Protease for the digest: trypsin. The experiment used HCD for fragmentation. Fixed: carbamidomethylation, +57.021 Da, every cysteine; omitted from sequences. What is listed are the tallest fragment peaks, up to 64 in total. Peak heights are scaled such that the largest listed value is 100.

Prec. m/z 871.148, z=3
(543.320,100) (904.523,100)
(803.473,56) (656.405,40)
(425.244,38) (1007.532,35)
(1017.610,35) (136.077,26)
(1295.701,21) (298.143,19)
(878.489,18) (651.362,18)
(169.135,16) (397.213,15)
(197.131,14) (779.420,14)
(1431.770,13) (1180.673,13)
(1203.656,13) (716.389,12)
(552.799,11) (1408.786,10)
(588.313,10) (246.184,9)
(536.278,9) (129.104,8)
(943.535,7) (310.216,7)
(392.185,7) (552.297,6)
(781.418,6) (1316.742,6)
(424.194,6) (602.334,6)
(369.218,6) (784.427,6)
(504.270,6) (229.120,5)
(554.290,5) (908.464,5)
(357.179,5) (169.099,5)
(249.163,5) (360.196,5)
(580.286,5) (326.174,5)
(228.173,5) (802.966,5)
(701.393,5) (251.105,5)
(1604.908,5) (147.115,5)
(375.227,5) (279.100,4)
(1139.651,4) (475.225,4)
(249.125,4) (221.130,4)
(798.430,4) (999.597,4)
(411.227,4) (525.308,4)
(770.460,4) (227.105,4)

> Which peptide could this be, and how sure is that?
1. VKM[Oxidation]YIQVEPVLDYLTFLPAEVK (99%)

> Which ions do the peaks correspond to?
129.104 is y1-H2O | 136.077 is imm(Y) | 147.115 is y1 | 169.099 is int. PA | 169.135 is int. PV-CO | 197.131 is int. PV | 221.130 is int. TF-CO | 227.105 is int. EP | 228.173 is b2 | 229.120 is int. VE | 246.184 is y2 | 249.125 is int. TF | 251.105 is int. DY-CO | 279.100 is int. DY | 298.143 is int. PAE | 310.216 is int. PVL | 326.174 is int. VEP | 357.179 is int. QVE | 375.227 is y3 | 392.185 is int. LDY | 397.213 is int. PAEV | 411.227 is int. LPAE | 424.194 is int. M[Oxidation]YI | 425.244 is int. VEPV | 504.270 is b8(2+) | 525.308 is y5-H2O | 543.320 is y5 | 552.799 is b9(2+) | 588.313 is int. PVLDY | 602.334 is b10(2+) | 651.362 is b5 | 656.405 is y6 | 701.393 is int. PVLDYL | 716.389 is b12(2+) | 779.420 is b6 | 802.966 is y14(2+) | 803.473 is y7 | 878.489 is b7 | 904.523 is y8 | 943.535 is b8-CH4SO | 999.597 is y9-H2O | 1007.532 is b8 | 1017.610 is y9 | 1139.651 is b10-CH4SO | 1180.673 is y10 | 1203.656 is b10 | 1295.701 is y11 | 1316.742 is b11 | 1408.786 is y12 | 1431.770 is b12 | 1604.908 is y14

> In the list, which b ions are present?
b2, b5, b6, b7, b8, b9, b10, b11 and b12.

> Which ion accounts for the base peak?
That peak, m/z 543.320, is y5: the last 5 residues (PAEVK), charge 1+.